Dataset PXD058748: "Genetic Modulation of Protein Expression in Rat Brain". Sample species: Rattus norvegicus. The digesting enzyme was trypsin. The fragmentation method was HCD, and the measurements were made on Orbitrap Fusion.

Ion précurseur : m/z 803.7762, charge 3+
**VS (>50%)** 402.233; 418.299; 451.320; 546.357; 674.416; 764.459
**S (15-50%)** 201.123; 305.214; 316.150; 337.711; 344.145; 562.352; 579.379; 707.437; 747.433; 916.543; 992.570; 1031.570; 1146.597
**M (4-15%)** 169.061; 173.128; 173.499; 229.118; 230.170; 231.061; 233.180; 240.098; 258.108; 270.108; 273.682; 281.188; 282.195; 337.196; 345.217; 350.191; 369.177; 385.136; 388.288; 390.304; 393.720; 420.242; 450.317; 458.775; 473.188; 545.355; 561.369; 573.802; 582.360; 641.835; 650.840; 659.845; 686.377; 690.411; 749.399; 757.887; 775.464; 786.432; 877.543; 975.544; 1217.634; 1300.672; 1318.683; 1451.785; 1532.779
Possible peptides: {"[+304.2071]-LQQELDDATVDLGQQK[+304.2071]": "99%"}
Calculated monoisotopic mass: 2408.3044 Da
Error: +1.0 ppm
What each peak is: y1 (451.320); y2 (579.379); y3 (707.437); y4 (764.459); y5 (877.543); y6 (992.570); b1 (418.299); b2 (546.357); b3 (674.416); b5 (916.543); b6 (1031.570); b7 (1146.597); b8 (1217.634); b9 (1318.683); b11 (1532.779); y2-18 (561.369); y2-17 (562.352); y3-17 (690.411); y4-17 (747.433); y6-17 (975.544); b4-17 (786.432); b9-18 (1300.672); a1 (390.304); internal-TV-28 (173.128); internal-TV (201.123); internal-LD (229.118); internal-DD (231.061); internal-QE-18 (240.098); internal-QE (258.108); internal-TVD (316.150); internal-LDD (344.145); internal-ELDD (473.188); whole tag (305.214)